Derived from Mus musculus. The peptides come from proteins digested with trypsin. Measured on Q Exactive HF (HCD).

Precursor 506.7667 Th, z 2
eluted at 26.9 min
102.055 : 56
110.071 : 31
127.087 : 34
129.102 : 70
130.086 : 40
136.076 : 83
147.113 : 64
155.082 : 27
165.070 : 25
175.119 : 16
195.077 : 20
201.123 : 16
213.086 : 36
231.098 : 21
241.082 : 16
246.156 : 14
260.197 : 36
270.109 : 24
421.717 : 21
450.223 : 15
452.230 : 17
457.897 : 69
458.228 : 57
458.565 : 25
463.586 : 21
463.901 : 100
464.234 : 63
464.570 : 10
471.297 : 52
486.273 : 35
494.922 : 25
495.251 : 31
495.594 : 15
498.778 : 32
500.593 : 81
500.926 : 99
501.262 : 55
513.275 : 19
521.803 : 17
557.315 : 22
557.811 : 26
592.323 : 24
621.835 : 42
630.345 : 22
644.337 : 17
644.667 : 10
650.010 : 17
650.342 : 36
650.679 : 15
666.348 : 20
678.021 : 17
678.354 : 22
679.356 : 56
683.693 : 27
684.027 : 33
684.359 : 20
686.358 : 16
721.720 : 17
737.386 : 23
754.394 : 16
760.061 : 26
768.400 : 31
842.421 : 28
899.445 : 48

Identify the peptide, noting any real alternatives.
LGYSMTRGK
Conf.: confident

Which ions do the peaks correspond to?
y1 147.113, y5 592.323, y6 679.356, y7 842.421, y7^2 421.717, y8 899.445, y8^2 450.223, y1-H2O 129.102, y1-NH3 130.086, Imm-Y 136.076

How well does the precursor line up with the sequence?
Using the theoretical m/z of 506.7659, one obtains an error of +1.7 ppm.